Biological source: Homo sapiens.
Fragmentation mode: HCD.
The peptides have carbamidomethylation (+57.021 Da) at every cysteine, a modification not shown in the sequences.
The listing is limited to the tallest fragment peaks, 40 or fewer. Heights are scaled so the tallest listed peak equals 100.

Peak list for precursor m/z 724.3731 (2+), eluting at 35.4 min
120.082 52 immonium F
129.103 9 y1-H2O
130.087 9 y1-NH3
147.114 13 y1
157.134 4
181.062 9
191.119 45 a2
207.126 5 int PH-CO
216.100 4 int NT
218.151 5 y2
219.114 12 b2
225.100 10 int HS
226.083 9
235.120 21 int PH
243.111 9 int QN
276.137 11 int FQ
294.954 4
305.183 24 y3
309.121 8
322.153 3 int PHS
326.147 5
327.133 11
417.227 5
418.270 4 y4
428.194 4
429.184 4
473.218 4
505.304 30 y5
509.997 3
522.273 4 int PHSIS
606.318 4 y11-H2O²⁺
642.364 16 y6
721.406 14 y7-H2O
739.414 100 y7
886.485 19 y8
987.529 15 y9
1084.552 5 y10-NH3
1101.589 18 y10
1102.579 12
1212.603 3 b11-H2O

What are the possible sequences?
AFQNTFPHSISAK
Reliability: 99%
Other possibilities: none

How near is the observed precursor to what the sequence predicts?
The calculated m/z equals 724.3701; accordingly, the error equals +4.2 ppm.

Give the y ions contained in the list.
y1, y2, y3, y4, y5, y6, y7, y8, y9 and y10.

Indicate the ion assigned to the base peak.
mz=739.414; ion=y7; description=the last 7 residues (PHSISAK), charge 1+